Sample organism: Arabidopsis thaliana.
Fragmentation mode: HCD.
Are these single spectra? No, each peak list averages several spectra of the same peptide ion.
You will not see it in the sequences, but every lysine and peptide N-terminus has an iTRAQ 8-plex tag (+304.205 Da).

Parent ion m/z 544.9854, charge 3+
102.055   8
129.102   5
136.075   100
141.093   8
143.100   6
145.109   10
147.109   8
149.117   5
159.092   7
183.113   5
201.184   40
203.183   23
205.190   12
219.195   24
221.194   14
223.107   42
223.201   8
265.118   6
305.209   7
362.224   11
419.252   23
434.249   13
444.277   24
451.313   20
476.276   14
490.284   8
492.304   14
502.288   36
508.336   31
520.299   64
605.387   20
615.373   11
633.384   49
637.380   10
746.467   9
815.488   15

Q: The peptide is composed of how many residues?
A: Its length is 10 residues.

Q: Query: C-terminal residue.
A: Lysine [K].

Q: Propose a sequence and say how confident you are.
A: GGTLISYEGK (99%)

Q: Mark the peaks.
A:
imm(E) 102.055
imm(Y) 136.075
whole tag 305.209
b2 419.252
y1 451.313
a3 492.304
b3-H2O 502.288
y2 508.336
b3 520.299
a4 605.387
b4-H2O 615.373
b4 633.384
y3 637.380
b5 746.467
b6-H2O 815.488

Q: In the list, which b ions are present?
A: b2, b3, b4 and b5.

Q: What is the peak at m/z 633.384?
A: The ion b4 accounts for m/z 633.384: the first 4 residues (GGTL), charge 1+.

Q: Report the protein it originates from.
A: UTP--glucose-1-phosphate uridylyltransferase 1 (UGP1, P57751), residues 258 to 267 (other genes whose proteins hold it: 1).